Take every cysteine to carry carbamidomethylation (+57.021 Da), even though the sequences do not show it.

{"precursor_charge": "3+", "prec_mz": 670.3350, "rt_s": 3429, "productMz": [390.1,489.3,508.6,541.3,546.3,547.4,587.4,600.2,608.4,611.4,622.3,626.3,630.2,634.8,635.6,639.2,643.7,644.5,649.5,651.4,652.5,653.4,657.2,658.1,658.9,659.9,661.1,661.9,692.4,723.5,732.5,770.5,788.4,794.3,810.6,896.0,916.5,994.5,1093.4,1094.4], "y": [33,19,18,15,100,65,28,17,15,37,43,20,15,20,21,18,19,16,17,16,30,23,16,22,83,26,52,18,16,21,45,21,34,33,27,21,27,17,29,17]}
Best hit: SNQYETASLVQIEGVNTR
Match confidence: very high, 99%
Theoretical neutral mass: 2007.9861 Da | Mass error: -1.5 ppm | Share of listed intensity explained: 54% | Observed mass: 2007.983 Da | Stretches of unproven order: S1-E5, T6-A7, S8-L9, I12-E13, N16-R18
Peak assignments:
390.1,y3+
489.3,y4+
546.3,y5+
788.4,y7+
916.5,y8+
508.6,y9++
608.4,y11++
622.3,b5+
794.3,b7+
994.5,b9+
1093.4,b10+
611.4,b11++
732.5,b13++
810.6,b15++
634.8,y12-H2O++
658.9,b12-H2O++
723.5,b13-H2O++
1094.4,b10+ isotope

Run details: Peptides were produced with trypsin as the protease. Fragmented by CID. Fragment masses are of low resolution, good to about 0.5 m/z.